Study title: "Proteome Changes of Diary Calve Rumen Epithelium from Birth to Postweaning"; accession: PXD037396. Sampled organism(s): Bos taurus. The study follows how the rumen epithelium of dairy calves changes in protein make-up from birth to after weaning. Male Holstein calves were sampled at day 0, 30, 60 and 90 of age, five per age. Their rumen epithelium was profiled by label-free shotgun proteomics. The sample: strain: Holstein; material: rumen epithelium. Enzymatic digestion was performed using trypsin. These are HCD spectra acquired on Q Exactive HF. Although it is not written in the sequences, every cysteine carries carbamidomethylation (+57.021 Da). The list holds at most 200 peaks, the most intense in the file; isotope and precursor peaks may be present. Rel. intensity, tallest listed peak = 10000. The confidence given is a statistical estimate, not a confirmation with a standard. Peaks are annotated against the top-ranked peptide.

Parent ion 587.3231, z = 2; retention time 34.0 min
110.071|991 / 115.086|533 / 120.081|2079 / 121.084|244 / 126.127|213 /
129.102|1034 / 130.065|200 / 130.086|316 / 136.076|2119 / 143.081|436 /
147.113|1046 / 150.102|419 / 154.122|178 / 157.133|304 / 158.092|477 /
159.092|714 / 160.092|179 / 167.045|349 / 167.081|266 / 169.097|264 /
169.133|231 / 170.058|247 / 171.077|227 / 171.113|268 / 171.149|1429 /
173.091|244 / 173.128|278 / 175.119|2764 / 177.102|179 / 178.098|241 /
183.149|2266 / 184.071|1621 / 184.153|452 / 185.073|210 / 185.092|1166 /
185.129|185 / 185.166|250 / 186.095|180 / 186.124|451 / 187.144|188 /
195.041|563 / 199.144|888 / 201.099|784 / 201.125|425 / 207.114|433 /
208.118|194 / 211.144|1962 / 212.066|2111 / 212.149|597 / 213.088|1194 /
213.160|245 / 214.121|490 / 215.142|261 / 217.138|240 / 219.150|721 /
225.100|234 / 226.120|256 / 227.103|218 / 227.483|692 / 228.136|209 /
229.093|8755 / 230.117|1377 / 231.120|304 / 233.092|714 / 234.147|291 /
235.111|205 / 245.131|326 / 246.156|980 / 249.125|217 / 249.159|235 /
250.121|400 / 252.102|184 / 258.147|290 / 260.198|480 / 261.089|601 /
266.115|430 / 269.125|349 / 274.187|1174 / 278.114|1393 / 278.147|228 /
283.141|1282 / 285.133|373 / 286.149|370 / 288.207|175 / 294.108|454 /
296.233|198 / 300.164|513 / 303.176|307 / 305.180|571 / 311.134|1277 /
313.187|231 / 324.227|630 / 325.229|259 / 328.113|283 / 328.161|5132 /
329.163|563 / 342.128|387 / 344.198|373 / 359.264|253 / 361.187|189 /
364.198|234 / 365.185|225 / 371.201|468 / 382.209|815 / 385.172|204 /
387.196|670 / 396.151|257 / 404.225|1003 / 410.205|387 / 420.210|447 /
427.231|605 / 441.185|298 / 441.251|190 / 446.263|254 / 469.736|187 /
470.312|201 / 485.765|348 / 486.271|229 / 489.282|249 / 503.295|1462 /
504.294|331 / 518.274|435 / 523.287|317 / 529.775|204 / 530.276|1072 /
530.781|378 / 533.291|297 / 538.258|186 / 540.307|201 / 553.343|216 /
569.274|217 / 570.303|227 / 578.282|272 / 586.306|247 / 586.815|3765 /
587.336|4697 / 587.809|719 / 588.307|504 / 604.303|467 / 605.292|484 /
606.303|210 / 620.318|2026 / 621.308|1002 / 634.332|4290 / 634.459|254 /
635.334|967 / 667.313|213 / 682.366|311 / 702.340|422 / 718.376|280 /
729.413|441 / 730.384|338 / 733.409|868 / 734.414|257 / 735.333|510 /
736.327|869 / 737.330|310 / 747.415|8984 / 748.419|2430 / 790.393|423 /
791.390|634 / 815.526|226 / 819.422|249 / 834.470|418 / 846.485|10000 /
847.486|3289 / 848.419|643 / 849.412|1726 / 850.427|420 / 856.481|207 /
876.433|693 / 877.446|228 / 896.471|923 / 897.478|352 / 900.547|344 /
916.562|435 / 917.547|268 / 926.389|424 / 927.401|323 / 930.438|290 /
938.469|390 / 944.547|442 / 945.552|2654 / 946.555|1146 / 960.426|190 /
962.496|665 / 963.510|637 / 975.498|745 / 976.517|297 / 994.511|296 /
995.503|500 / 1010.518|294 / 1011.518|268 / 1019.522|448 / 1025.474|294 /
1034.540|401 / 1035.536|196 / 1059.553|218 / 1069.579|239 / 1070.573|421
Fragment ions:
m/z 175.119: y1
m/z 303.176: y2
m/z 404.225: y3
m/z 503.295: y4
m/z 634.332: y5
m/z 747.415: y6
m/z 846.485: y7
m/z 945.552: y8
m/z 229.093: b2
m/z 328.161: b3
m/z 427.231: b4
m/z 540.307: b5
m/z 158.092: y1-NH3
m/z 286.149: y2-NH3
m/z 387.196: y3-NH3
m/z 729.413: y6-H2O
m/z 730.384: y6-NH3
m/z 212.066: b2-NH3
m/z 311.134: b3-NH3
m/z 410.205: b4-NH3
m/z 523.287: b5-NH3
m/z 201.099: a2
m/z 300.164: a3
m/z 171.149: internal-VV-CO
m/z 173.128: internal-VT-CO
m/z 185.166: internal-VL-CO
m/z 199.144: internal-VV
m/z 201.125: internal-VT
m/z 213.160: internal-VL
m/z 217.138: internal-LM-CO
m/z 245.131: internal-LM
m/z 313.187: internal-NVV
m/z 344.198: internal-VLM
m/z 329.163: b3 isotope
m/z 504.294: y4 isotope
m/z 635.334: y5 isotope
m/z 748.419: y6 isotope
m/z 847.486: y7 isotope
m/z 946.555: y8 isotope
Rank 1: NNVVLMVTQR [99%]
Modifications: none; Calculated mass: 1172.6336 Da; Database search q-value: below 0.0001; From protein: CD109 antigen (CD109, A0A3Q1M6A2)